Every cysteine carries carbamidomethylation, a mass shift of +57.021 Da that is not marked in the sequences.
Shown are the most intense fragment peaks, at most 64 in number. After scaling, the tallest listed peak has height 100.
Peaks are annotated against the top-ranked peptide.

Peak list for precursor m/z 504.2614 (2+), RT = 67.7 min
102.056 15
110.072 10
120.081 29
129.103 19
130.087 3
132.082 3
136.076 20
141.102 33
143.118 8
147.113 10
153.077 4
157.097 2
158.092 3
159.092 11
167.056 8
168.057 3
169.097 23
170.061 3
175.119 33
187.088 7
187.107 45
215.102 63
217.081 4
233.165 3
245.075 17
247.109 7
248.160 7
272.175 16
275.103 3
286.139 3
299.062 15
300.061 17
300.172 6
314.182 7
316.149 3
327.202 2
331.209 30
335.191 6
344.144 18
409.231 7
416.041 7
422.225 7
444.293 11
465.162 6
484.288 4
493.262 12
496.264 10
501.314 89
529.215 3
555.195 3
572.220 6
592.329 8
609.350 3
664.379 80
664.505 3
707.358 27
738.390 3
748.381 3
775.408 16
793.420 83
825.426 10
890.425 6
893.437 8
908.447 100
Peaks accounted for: imm E at 102.056, internal-GV-CO at 129.103, imm Y at 136.076, internal-GV at 157.097, y1-NH3 at 158.092, y1 at 175.119, a2 at 187.107, b2 at 215.102, internal-DE-CO at 217.081, internal-DE at 245.075, y3-NH3 at 314.182, a3 at 316.149, internal-GLGV at 327.202, y3 at 331.209, b3 at 344.144, y4 at 444.293, internal-DEYG at 465.162, y5-NH3 at 484.288, y5 at 501.314, y6 at 664.379, y7-H2O at 775.408, y7 at 793.420, y8 at 908.447
Call: VDEYGLGVR
Match confidence: 99%
Runners-up: none found
Share of listed intensity explained: 65%
Backbone bonds with an ion: 7 of 8

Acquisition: The sample was digested using trypsin. Which instrument? Q Exactive.